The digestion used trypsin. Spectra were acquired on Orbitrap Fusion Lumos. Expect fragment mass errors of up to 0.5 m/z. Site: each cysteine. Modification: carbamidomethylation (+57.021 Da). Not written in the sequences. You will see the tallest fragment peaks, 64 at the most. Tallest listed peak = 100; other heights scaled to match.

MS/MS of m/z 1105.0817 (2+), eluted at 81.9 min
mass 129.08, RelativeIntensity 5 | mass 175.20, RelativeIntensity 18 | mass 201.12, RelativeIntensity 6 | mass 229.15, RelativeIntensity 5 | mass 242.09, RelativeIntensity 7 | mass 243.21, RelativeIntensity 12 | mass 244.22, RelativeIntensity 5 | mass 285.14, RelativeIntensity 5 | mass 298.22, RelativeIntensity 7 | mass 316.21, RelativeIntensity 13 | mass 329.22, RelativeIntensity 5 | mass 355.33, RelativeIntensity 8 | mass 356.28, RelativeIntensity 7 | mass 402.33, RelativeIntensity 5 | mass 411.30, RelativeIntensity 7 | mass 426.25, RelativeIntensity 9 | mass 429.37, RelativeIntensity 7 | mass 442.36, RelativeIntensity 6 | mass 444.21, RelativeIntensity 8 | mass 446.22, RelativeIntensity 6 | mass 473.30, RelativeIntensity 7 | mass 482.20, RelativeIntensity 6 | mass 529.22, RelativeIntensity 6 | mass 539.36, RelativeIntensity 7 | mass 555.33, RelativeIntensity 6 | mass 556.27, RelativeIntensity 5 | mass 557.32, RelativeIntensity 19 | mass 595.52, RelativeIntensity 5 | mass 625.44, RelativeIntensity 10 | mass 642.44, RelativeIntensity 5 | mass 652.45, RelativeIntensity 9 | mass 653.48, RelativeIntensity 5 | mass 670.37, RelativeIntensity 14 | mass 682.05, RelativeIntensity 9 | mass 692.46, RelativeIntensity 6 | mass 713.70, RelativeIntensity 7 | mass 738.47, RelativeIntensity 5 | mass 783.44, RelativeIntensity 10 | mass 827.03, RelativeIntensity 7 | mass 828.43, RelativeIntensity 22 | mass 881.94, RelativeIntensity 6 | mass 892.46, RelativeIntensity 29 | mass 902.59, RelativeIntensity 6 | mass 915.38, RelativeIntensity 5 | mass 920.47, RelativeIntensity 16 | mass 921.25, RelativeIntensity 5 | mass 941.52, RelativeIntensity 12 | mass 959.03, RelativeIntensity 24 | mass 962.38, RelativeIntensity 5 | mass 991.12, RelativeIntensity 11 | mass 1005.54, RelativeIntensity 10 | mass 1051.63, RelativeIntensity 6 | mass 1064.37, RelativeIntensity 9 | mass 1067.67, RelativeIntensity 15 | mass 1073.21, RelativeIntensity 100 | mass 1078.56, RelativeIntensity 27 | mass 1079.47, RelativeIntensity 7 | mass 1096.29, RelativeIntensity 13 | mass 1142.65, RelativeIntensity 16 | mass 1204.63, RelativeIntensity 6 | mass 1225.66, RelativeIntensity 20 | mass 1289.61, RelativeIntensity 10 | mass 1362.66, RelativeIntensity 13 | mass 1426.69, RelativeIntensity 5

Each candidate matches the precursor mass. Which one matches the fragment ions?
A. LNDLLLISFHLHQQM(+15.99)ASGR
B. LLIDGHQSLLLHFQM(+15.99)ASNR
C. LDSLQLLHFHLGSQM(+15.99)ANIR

C, sequence LDSLQLLHFHLGSQM(+15.99)ANIR. Matched b and y ions per candidate: 3 for A, 2 for B and 20 for C.

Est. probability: 99%
What each peak is: {"y1 +R": 175.20, "y3 +NI": 402.33, "y4 +A": 473.30, "y8": 892.46, "y9 +L": 1005.54, "y10 +H": 1142.65, "y11 +F": 1289.61, "y12 +H": 1426.69, "y14(2+) +LL": 827.03, "y17(2+) +SLQ": 991.12, "b2 +LD": 229.15, "b3 +S": 316.21, "b4 +L": 429.37, "b5 +Q": 557.32, "b6 +L": 670.37, "b7 +L": 783.44, "b8 +H": 920.47, "b9 +F": 1067.67, "b10 +H": 1204.63, "y15-H2O(2+)": 881.94, "b3-H2O": 298.22, "b4-H2O": 411.30, "b5-H2O": 539.36, "b6-H2O": 652.45, "b8-H2O": 902.59, "a2": 201.12, "a6": 642.44, "prec-H2O(2+)": 1096.29}